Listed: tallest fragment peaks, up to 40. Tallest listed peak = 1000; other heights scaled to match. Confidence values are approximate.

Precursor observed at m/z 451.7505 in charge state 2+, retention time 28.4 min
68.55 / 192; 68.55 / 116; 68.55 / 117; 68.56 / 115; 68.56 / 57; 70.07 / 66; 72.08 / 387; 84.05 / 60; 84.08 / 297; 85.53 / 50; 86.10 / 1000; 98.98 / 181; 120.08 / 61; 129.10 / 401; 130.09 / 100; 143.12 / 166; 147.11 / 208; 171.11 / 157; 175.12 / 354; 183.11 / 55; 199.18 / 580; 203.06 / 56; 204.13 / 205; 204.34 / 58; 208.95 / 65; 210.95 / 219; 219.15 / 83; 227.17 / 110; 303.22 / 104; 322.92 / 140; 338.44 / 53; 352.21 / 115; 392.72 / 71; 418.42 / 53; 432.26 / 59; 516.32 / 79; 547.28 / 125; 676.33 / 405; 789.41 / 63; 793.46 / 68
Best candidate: LIEDEKR [almost certain, 98%]
Modified residues: none
Precursor error: -0.5 ppm
Share of listed intensity explained: 46%
Observed mass: 901.486 Da
Stretches of unproven order: none
Peak labels:
86.10 L/I immonium
199.18 a2
676.33 y5
175.12 y1
84.08 K-NH3 immonium
547.28 y4
227.17 b2
303.22 y2
789.41 y6
84.05 E-H2O immonium
432.26 y3

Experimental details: Sample: Staphylococcus aureus. Experimental condition: material: cytoplasmic proteins; method: label-free nanoLC-MS/MS. Protease used: trypsin.